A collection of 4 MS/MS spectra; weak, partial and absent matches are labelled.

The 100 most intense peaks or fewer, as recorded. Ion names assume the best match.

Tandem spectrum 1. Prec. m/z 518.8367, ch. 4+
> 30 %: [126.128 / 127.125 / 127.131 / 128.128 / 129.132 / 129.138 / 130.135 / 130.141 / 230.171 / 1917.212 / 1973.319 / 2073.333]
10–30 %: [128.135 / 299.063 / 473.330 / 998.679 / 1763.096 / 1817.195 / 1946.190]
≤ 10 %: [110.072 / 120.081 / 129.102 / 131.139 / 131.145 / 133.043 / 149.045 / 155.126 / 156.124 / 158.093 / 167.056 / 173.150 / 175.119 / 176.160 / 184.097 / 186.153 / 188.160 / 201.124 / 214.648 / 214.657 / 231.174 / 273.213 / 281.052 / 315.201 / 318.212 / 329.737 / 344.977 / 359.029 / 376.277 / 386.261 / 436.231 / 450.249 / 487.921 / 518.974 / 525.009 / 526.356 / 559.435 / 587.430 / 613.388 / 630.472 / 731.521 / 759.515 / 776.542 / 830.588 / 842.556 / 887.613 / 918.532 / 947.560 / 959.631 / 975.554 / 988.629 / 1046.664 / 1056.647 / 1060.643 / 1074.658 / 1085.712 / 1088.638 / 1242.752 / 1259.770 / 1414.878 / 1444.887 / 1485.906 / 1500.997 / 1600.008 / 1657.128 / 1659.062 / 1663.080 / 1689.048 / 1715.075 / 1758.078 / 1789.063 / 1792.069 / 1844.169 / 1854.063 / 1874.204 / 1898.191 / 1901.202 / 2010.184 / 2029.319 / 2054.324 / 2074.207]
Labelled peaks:
* 126.13 = reporter
* 127.13 = reporter
* 127.13 = reporter
* 128.13 = reporter
* 128.14 = reporter
* 129.13 = reporter
* 129.14 = reporter
* 130.14 = reporter
* 130.14 = reporter
* 131.14 = reporter
* 131.15 = reporter
* 230.17 = whole tag
* 231.17 = whole tag M+1
* 329.74 = b2++
* 376.28 = y1+
* 473.33 = y2+
* 559.44 = a1+
* 587.43 = b1+
* 630.47 = a2+
* 731.52 = a3+
* 759.52 = b3+
* 830.59 = y3+
* 998.68 = y5+
* 1046.66 = a5+
* 1056.65 = b5-H2O+
* 1074.66 = b5+
* 1085.71 = y6+
* 1242.75 = b7+
* 1414.88 = y8+
* 1485.91 = y9+
* 1600.01 = b8+
Peptide matches: {"[TMT6plex]-K[TMT6plex]ATK[Succinyl]SPAK[TMT6plex]PK[TMT6plex]": 0.90}
Mass error: +0.0 ppm; Bonds covered: 8 of 9; Species: Homo sapiens; Residues the ladder does not order: P6-A7

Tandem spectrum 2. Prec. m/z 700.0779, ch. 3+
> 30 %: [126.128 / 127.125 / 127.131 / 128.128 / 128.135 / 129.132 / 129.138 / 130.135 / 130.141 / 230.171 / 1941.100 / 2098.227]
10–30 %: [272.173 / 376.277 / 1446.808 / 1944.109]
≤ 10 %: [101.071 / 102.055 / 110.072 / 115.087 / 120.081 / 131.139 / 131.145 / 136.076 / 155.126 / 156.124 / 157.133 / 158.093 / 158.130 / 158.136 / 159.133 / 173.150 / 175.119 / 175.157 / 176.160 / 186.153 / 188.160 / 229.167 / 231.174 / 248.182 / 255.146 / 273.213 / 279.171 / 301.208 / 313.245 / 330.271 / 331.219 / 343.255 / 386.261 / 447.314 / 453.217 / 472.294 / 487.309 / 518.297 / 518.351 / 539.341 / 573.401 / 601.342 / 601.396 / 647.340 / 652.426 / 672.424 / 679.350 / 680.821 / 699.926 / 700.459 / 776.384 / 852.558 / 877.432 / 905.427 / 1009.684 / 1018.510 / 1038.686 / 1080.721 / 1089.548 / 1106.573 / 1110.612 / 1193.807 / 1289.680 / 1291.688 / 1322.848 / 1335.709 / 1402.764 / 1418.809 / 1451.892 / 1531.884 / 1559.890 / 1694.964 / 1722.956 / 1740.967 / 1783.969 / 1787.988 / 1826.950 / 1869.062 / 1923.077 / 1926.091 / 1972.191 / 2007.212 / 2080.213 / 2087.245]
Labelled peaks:
* 102.06 = immonium E
* 126.13 = reporter
* 127.13 = reporter
* 127.13 = reporter
* 128.13 = reporter
* 128.14 = reporter
* 129.13 = reporter
* 129.14 = reporter
* 130.14 = reporter
* 130.14 = reporter
* 131.14 = reporter
* 131.15 = reporter
* 136.08 = immonium Y
* 230.17 = whole tag
* 231.17 = whole tag M+1
* 330.27 = a1+
* 376.28 = y1+
* 453.22 = b5++
* 518.30 = b2+
* 539.34 = y2+
* 647.34 = b3+
* 652.43 = y3+
* 776.38 = b4+
* 877.43 = a5+
* 905.43 = b5+
* 1009.68 = y4+
* 1018.51 = b6+
* 1080.72 = y5+
* 1089.55 = b7+
* 1193.81 = y6+
* 1322.85 = y7+
* 1418.81 = a8+
* 1446.81 = b8+
* 1451.89 = y8+
* 1559.89 = b9+
* 1694.96 = a10+
* 1722.96 = b10+
* 1740.97 = y10+
* 2098.23 = precursor+
Peptide matches: {"K[TMT6plex]C[Carbamidomethyl]EEEIAK[TMT6plex]LYK[TMT6plex]": 0.65, "[TMT6plex]-KC[Carbamidomethyl]EEEIAK[TMT6plex]LYK[TMT6plex]": 0.35}
Species: Homo sapiens

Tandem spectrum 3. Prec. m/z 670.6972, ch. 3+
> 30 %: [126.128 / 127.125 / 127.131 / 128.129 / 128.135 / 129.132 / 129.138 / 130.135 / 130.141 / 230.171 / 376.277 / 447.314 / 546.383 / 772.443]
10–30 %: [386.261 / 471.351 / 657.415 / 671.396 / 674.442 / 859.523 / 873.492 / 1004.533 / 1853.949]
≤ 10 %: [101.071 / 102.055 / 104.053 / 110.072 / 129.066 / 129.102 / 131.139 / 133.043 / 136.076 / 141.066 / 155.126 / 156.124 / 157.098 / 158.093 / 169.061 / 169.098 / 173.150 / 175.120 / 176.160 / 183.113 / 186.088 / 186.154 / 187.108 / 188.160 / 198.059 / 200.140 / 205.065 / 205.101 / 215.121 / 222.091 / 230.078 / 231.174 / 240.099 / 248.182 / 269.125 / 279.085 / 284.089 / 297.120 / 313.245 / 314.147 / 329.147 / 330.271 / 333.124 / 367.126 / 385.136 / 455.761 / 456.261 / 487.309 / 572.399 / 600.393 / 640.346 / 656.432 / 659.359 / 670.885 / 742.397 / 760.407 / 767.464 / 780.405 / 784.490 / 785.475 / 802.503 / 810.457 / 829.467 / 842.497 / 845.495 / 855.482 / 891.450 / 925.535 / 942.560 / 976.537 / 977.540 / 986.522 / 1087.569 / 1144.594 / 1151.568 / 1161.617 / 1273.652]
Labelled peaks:
* 101.07 = immonium Q
* 102.06 = immonium E
* 104.05 = immonium M
* 126.13 = reporter
* 127.13 = reporter
* 127.13 = reporter
* 128.13 = reporter
* 128.14 = reporter
* 129.13 = reporter
* 129.14 = reporter
* 130.14 = reporter
* 130.14 = reporter
* 131.14 = reporter
* 158.09 = int. GQ-CO
* 186.09 = int. GQ
* 205.07 = int. M[Oxidation]G
* 230.17 = whole tag
* 231.17 = whole tag M+1
* 279.09 = int. MM[Oxidation]
* 314.15 = int. GQQ
* 333.12 = int. M[Oxidation]GQ
* 376.28 = y1+
* 447.31 = y2+
* 471.35 = b2+
* 487.31 = int. K[TMT6plex]E
* 546.38 = y3+
* 572.40 = a3+
* 600.39 = b3+
* 656.43 = y4-H2O+
* 657.42 = b4+
* 659.36 = int. K[TMT6plex]EGD
* 674.44 = y4+
* 772.44 = b5+
* 785.48 = y5-NH3+
* 802.50 = y5+
* 842.50 = y6-NH3+
* 845.50 = a6+
* 855.48 = b6-H2O+
* 859.52 = y6+
* 873.49 = b6+
* 942.56 = y7-CH4SO+
* 976.54 = a7+
* 986.52 = b7-H2O+
* 1004.53 = b7+
* 1087.57 = b8-CH4SO+
* 1144.59 = b9-CH4SO+
* 1151.57 = b8+
Peptide matches: {"LK[TMT6plex]EGDTMM[Oxidation]GQQVAK[TMT6plex]": 0.99}
Mass error: +0.3 ppm; Bonds covered: 12 of 13; Species: Homo sapiens; Residues the ladder does not order: L1-K2

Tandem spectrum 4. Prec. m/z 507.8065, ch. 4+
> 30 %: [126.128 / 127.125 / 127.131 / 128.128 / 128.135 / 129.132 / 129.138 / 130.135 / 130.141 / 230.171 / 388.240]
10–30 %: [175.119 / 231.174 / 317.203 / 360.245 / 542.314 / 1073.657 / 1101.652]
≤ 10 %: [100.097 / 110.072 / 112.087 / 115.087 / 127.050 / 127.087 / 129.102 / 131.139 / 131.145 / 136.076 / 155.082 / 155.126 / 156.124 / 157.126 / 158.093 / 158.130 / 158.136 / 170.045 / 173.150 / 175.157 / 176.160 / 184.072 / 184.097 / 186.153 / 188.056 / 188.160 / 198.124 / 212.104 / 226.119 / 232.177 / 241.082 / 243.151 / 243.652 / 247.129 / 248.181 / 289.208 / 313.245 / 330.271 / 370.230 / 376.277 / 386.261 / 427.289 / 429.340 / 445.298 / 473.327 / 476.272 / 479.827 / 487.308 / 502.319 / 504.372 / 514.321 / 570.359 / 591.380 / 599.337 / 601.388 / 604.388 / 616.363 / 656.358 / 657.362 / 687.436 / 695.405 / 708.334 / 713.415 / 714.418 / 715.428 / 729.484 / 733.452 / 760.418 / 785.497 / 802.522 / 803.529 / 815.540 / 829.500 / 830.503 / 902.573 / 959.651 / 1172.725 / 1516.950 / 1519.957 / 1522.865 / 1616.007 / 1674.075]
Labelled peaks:
* 126.13 = reporter
* 127.13 = reporter
* 127.13 = reporter
* 128.13 = reporter
* 128.14 = reporter
* 129.13 = reporter
* 129.14 = reporter
* 130.14 = reporter
* 130.14 = reporter
* 131.14 = reporter
* 131.15 = reporter
* 212.10 = int. PGG
* 226.12 = int. APG
* 230.17 = whole tag
* 231.17 = whole tag M+1
* 232.18 = whole tag M+2
* 289.21 = a1+
* 317.20 = b1+
* 360.25 = a2+
* 370.23 = b2-H2O+
* 376.28 = y1+
* 388.24 = b2+
* 502.32 = int. GSK[TMT6plex]
* 514.32 = a4+
* 542.31 = b4+
* 599.34 = b5+
* 601.39 = int. GSK[TMT6plex]V
* 604.39 = y2+
* 656.36 = b6+
* 713.42 = int. PGGGSK[TMT6plex]
* 714.42 = int. PGGGSK[TMT6plex] M+1
* 829.50 = y4+
* 830.50 = y4+ M+1
Peptide matches: {"[TMT6plex]-SAPGGGSK[TMT6plex]VPQK[Succinyl]K[TMT6plex]": 0.90}
Mass error: -0.7 ppm; Bonds covered: 8 of 12; Species: Homo sapiens; Residues the ladder does not order: P3-G4, S7-V9, P10-Q11

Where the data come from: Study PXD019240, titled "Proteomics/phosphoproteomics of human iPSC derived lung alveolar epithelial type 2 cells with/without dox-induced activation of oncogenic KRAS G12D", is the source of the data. Organism of origin: Homo sapiens. Enzyme: trypsin. Measured on Q Exactive HF-X. Where isotope peaks gave a fragment's charge, it was converted to its singly charged m/z.